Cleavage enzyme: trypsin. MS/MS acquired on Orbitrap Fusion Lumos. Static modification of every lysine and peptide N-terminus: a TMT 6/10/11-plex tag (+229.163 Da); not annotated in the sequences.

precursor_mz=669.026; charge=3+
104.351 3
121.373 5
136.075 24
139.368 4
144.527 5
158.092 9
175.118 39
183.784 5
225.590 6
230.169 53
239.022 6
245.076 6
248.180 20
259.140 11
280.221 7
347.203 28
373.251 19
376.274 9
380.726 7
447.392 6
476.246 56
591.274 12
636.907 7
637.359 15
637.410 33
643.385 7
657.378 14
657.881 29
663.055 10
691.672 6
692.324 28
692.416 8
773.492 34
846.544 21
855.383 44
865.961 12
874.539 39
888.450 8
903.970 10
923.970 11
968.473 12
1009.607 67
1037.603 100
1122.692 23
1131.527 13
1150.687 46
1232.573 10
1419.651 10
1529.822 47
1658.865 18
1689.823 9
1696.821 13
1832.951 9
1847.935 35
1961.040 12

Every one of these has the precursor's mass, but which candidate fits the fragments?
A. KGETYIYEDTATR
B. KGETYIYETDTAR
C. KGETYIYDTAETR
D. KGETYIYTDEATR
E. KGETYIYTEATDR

D, namely KGETYIYTDEATR.

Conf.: 99%
Interpreted peaks: imm Y (136.075); y1-NH3+ (158.092); y1+ (175.118); cleaved tag (230.169); int. DE (245.076); y2-NH3+ (259.140); y3+ (347.203); y4+ (476.246); y5+ (591.274); b7++ (657.378); y6+ (692.324); b3+ (773.492); a4+ (846.544); y7+ (855.383); b4+ (874.539); y8+ (968.473); a5+ (1009.607); b5+ (1037.603); a6+ (1122.692); y9+ (1131.527); b6+ (1150.687); y10+ (1232.573); b9+ (1529.822); b10+ (1658.865)